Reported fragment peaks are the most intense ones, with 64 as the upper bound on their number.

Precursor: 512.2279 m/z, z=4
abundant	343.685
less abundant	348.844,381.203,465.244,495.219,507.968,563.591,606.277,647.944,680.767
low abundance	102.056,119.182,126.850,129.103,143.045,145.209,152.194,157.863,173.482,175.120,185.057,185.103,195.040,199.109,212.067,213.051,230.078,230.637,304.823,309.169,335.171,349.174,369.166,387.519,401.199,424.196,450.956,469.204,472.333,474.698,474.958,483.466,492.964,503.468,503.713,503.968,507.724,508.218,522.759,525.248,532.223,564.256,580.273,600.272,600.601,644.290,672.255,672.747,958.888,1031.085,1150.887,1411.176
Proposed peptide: DNQDREEN[Deamidated]DKDPERER - firm, 98%
Molecular formula: C78H124N28O37
Explained intensity: 62%
Bonds covered: 11 of 15
Source protein: Eukaryotic translation initiation factor 3 subunit A (EIF3A, Q14152)
Protein positions: 1212-1227
Protein's organism: Homo sapiens
Marked peaks:
343.685  y5 2+
606.277  y14 3+
465.244  y7 2+
563.591  y13 3+
680.767  b11 2+
348.844  y8 3+
507.968  precursor-NH3 4+
522.759  y8 2+
335.171  y5-NH3 2+
508.218  precursor-NH3 4+ isotope
175.120  y1
672.255  b11-NH3 2+
230.637  y3 2+
401.199  y6 2+
580.273  y9 2+
212.067  b2-H2O
525.248  y12 3+
507.724  precursor-H2O 4+
230.078  b2
644.290  y15 3+
213.051  b2-NH3
102.056  E immonium

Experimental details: organism=Homo sapiens. Conditions of this sample: method: Q Exactive, LC-MS/MS. The sample was digested using trypsin. Fragmentation technique: HCD.